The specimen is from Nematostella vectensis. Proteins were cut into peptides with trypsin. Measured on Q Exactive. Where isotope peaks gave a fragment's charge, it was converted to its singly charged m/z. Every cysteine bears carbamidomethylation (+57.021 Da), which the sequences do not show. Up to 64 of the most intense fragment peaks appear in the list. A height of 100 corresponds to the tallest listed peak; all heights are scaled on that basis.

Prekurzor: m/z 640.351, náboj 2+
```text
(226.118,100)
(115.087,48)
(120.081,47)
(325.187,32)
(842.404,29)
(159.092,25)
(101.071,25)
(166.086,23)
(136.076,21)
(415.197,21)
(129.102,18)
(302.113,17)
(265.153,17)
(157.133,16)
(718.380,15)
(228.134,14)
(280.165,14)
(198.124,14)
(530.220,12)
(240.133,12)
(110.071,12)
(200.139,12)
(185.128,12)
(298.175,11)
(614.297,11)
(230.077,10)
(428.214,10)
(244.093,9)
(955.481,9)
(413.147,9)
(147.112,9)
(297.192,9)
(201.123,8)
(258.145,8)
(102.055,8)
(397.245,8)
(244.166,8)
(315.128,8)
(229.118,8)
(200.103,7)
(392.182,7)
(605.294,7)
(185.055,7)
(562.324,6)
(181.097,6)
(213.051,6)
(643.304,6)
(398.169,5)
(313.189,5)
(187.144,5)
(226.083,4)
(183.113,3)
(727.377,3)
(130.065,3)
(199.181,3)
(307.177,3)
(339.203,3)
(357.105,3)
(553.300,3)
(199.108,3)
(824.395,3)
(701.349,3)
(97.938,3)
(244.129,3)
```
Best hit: LDYVNIPTVVF (85%)
PTMs: none; Elemental formula: C62H94N12O17; Backbone bonds with an ion: 6 of 10; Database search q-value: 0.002; Protein's organism: Nematostella vectensis; Neutral mass: 1278.687 Da; Specificity: one end was not made by the enzyme; Residues the ladder does not order: L1-D2, V4-N5, P7-V9
Annotation: 120.081 = Imm-F, 136.076 = Imm-Y, 166.086 = y_1, 201.123 = a_2, 229.118 = b_2, 265.153 = y_2, 280.165 = int. PTV-H2O, 298.175 = int. PTV, 325.187 = int. NIP, 392.182 = b_3, 397.245 = int. PTVV, 562.324 = y_5, 605.294 = b_5, 701.349 = b_6-NH3, 718.380 = b_6